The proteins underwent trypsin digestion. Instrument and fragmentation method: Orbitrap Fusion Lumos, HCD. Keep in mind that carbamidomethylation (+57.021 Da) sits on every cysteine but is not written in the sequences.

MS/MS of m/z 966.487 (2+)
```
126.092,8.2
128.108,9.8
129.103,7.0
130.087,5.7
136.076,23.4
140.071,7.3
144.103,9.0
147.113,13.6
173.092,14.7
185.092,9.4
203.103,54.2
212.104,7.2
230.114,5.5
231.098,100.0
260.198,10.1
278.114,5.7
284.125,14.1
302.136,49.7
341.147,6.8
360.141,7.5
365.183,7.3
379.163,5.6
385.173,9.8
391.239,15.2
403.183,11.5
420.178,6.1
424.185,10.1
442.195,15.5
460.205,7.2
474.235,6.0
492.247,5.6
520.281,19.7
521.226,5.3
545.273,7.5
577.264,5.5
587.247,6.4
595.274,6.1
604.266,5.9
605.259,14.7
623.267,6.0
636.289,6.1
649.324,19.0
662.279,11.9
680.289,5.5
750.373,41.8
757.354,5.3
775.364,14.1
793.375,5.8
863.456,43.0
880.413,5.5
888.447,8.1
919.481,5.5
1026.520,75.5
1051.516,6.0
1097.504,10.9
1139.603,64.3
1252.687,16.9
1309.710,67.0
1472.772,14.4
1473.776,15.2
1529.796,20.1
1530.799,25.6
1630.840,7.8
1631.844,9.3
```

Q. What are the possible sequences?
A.
1. TEATGYGLLYITEELMK, probability 0.98

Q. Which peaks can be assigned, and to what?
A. 147.11: y1; 391.24: y3; 520.28: y4; 649.32: y5; 750.37: y6; 863.46: y7; 1026.52: y8; 1139.60: y9; 1252.69: y10; 1309.71: y11; 1472.77: y12; 1529.80: y13; 1630.84: y14; 231.10: b2; 302.14: b3; 403.18: b4; 460.21: b5; 623.27: b6; 680.29: b7; 793.38: b8; 129.10: y1-H2O; 130.09: y1-NH3; 284.13: b3-H2O; 385.17: b4-H2O; 442.20: b5-H2O; 605.26: b6-H2O; 662.28: b7-H2O; 775.36: b8-H2O; 888.45: b9-H2O; 1051.52: b10-H2O; 203.10: a2; 595.27: a6; 173.09: internal AT; 212.10: internal ATG-H2O; 230.11: internal ATG; 278.11: internal GYG; 360.14: internal TEE; 379.16: internal TGYG; 136.08: imm(Y); 1473.78: y12 isotope; 1530.80: y13 isotope; 1631.84: y14 isotope

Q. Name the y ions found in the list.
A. y1, y3, y4, y5, y6, y7, y8, y9, y10, y11, y12, y13 and y14.

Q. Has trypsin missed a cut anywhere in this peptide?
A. No.

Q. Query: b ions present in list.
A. b2, b3, b4, b5, b6, b7 and b8.

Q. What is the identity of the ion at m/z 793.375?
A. You are looking at b8 at m/z 793.375, which corresponds to the first 8 residues (TEATGYGL), charge 1+.